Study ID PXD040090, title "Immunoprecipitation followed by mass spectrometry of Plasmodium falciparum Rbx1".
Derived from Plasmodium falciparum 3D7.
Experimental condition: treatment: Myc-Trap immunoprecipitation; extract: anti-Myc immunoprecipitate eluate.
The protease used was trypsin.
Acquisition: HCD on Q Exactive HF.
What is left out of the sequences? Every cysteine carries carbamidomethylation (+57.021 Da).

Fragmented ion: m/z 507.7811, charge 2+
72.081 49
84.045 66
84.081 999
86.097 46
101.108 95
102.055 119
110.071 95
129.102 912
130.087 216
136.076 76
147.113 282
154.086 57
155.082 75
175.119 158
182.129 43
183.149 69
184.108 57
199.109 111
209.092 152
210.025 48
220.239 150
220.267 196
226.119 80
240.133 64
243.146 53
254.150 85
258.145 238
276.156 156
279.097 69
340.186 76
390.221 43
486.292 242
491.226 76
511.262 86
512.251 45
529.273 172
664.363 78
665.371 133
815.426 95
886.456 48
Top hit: KANGGTPIEK
ID confidence: confident
Formula: C43H75N13O15 | Calculated mass: 1013.5506 Da | Mass error: -2.9 ppm | Explained intensity: 67% | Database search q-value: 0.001 | From protein: 60S ribosomal protein L13 (PF3D7_0814000, Q8IAX6) | Organism: Plasmodium falciparum | Measured neutral mass: 1013.548 Da
Fragment assignments:
72.081 49 ?
84.045 66 imm(E-H2O)
84.081 999 imm(K-NH3)
86.097 46 imm(L/I)
101.108 95 a1
102.055 119 imm(E)
110.071 95 ?
129.102 912 y1-H2O
130.087 216 y1-NH3
136.076 76 ?
147.113 282 y1
154.086 57 ?
155.082 75 ?
175.119 158 ?
182.129 43 b2-H2O
183.149 69 ?
184.108 57 ?
199.109 111 ?
209.092 152 ?
210.025 48 ?
220.239 150 ?
220.267 196 ?
226.119 80 ?
240.133 64 ?
243.146 53 ?
254.150 85 ?
258.145 238 y2-H2O
276.156 156 y2
279.097 69 ?
340.186 76 int. PIE
390.221 43 ?
486.292 242 y4
491.226 76 ?
511.262 86 b6-H2O
512.251 45 b6-NH3
529.273 172 b6
664.363 78 ?
665.371 133 ?
815.426 95 y8
886.456 48 y9